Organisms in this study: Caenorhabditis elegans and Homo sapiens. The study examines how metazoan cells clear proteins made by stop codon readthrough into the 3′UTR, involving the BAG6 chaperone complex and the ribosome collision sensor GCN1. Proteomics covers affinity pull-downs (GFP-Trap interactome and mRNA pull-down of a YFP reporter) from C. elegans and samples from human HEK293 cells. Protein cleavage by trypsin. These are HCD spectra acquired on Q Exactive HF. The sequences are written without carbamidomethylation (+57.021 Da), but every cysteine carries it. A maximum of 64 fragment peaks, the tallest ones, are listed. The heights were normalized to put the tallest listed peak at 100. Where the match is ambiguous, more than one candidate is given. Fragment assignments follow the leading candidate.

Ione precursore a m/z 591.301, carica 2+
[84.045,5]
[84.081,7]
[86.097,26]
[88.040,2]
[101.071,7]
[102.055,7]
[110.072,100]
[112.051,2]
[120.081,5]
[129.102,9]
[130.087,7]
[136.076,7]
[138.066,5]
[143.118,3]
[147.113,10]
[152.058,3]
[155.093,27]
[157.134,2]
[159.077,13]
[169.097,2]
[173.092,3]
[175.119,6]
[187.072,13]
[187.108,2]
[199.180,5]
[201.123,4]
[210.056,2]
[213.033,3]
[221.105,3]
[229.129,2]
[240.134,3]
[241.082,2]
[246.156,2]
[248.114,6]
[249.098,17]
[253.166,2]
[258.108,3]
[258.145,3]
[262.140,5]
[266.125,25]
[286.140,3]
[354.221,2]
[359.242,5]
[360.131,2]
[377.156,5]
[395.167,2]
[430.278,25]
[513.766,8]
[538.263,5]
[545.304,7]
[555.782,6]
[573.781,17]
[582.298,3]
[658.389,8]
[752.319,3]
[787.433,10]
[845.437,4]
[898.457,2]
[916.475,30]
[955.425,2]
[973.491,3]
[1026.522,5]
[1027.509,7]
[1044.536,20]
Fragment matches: 246.156 y2, 359.242 y3, 430.278 y4, 545.304 y5, 658.389 y6, 787.433 y7, 916.475 y8, 1044.536 y9, 266.125 b2, 395.167 b3, 752.319 b6, 229.129 y2-17, 898.457 y8-18, 1026.522 y9-18, 1027.509 y9-17, 513.766 y9-18(2+), 248.114 b2-18, 249.098 b2-17, 377.156 b3-18, 538.263 b9-17(2+), 582.298 prec-18(2+), 159.077 internal DA-28, 187.072 internal DA, 258.108 internal QE, 84.045 imm(E-18), 86.097 imm(L/I), 88.040 imm(D), 101.071 imm(Q), 102.055 imm(E), 110.072 imm(H)
Best hit: HQEELDALRA
Confidence in the match: 99%
Molecular formula: C49H80N16O18
Theoretical neutral mass: 1180.5836 Da
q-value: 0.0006
Taxon: Caenorhabditis elegans
Precursor neutral mass: 1180.587 Da
Specificity: one end was not made by the enzyme
Order not shown by the fragments: R9-A10